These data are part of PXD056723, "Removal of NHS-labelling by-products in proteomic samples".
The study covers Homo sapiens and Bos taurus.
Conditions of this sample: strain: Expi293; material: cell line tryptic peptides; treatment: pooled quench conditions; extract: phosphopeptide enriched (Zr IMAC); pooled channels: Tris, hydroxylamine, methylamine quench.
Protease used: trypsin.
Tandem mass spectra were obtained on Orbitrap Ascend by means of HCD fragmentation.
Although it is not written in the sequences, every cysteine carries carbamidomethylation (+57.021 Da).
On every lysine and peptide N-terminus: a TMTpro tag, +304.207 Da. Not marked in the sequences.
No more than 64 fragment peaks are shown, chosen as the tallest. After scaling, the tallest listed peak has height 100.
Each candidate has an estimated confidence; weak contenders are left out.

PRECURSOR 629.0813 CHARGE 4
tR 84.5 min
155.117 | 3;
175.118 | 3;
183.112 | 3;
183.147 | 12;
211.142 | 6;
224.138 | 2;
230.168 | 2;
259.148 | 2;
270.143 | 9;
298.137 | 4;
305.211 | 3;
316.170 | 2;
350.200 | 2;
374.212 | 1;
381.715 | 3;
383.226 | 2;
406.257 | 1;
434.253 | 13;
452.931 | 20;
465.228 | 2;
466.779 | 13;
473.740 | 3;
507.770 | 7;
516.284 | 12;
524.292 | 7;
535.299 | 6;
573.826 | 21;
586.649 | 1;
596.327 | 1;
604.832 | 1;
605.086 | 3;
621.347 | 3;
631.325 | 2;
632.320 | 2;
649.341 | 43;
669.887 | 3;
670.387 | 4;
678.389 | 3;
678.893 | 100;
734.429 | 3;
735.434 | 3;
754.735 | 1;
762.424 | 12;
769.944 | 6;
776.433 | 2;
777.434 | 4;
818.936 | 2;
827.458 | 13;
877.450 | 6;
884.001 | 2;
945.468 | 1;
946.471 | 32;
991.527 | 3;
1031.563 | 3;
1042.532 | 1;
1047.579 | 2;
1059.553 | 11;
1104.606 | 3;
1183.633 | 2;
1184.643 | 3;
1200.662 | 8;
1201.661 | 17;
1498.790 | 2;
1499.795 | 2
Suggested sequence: ETNLDS[Phospho]LPLVDTHSKR - 99%
Calculated monoisotopic mass: 2512.3184 Da; Share of listed intensity explained: 74%; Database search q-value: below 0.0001; Observed mass: 2512.296 Da; Order not fixed by the main ion series: P8-L9, T12-K15
Labelled peaks:
175.118 → y1
183.147 → internal-LP-CO
211.142 → internal-LP
305.211 → tag ion
406.257 → a1
434.253 → b1
452.931 → y9³⁺
466.779 → y5²⁺
524.292 → y6²⁺
535.299 → b2
573.826 → y7²⁺
621.347 → a3
631.325 → b3-H2O
632.320 → b3-NH3
649.341 → b3
669.887 → y9-H2O²⁺
670.387 → y9-NH3²⁺
678.893 → y9²⁺
734.429 → a4
735.434 → y10²⁺
762.424 → b4
769.944 → y11-H3PO4²⁺
818.936 → y11²⁺
827.458 → y12-H3PO4²⁺
877.450 → b5
884.001 → y13-H3PO4²⁺
946.471 → b6-H3PO4
1047.579 → y6
1059.553 → b7-H3PO4